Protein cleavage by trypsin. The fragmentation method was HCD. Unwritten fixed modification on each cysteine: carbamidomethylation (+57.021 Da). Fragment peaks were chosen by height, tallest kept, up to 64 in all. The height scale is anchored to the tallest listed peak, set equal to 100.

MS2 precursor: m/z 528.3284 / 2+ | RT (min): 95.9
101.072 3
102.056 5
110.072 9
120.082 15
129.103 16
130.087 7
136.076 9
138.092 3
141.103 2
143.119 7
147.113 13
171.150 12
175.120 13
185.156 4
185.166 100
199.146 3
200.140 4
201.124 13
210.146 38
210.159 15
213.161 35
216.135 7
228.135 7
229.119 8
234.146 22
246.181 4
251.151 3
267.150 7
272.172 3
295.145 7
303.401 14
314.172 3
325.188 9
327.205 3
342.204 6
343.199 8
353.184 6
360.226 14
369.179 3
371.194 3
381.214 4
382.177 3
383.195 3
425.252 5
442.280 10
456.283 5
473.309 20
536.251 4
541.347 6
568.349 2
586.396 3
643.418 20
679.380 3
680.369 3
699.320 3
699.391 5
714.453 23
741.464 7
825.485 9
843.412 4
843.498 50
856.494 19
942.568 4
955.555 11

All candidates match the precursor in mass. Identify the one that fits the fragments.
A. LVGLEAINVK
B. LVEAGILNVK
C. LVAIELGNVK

Answer: B

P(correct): 99%
Explained peaks:
- 102.056: imm. E
- 129.103: y1-H2O
- 130.087: y1-NH3
- 147.113: y1
- 185.166: a2
- 200.140: LN-CO internal
- 201.124: VE-CO internal
- 213.161: b2
- 228.135: LN internal
- 229.119: VE internal
- 246.181: y2
- 327.205: LNV internal
- 342.204: b3
- 343.199: y3-NH3
- 360.226: y3
- 371.194: EAGI internal
- 456.283: y4-NH3
- 473.309: y4
- 586.396: y5
- 643.418: y6
- 714.453: y7
- 825.485: y8-H2O
- 843.498: y8
- 942.568: y9